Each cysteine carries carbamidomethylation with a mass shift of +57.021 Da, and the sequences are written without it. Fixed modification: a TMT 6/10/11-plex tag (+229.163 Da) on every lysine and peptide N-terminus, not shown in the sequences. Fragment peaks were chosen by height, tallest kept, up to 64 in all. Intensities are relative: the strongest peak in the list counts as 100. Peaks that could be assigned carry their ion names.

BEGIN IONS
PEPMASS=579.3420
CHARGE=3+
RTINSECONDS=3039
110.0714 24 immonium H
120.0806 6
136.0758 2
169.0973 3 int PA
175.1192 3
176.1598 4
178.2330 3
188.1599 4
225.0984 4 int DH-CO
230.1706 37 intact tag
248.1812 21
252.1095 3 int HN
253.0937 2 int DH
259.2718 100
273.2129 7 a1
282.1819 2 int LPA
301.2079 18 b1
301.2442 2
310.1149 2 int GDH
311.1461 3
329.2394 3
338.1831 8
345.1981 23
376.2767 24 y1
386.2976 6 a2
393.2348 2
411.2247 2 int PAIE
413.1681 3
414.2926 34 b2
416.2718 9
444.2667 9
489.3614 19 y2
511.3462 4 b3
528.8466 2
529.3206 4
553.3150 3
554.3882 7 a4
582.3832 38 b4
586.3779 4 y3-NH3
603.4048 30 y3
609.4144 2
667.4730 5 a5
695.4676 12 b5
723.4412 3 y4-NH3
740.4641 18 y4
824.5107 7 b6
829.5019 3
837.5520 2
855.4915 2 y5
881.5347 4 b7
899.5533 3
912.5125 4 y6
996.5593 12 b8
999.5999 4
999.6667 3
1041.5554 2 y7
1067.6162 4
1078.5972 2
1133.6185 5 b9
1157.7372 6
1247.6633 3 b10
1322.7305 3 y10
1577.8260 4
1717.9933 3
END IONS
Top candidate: ALPAIEGDHNLK [secure]
Mods: only the fixed ones
Elemental formula: C72[13C]8H132N18[15N]2O22
Calculated monoisotopic mass: 1735.0034 Da
Mass error: +0.4 ppm
Intensity explained: 58%
Bond coverage: 11 of 11
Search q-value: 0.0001
From protein: Acetyl-coenzyme A synthetase (acsA, P39062)
Protein positions: 5-16
Precursor neutral mass: 1735.004 Da
Order taken from the database: none

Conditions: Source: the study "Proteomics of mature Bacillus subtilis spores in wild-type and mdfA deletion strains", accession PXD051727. The sample was taken from Bacillus subtilis PY79. Conditions of this sample: strain: PY79; material: mature spores; extract: high pH reversed-phase peptide fraction; fraction: 4. Digestion was done with trypsin. Measured on Orbitrap Fusion.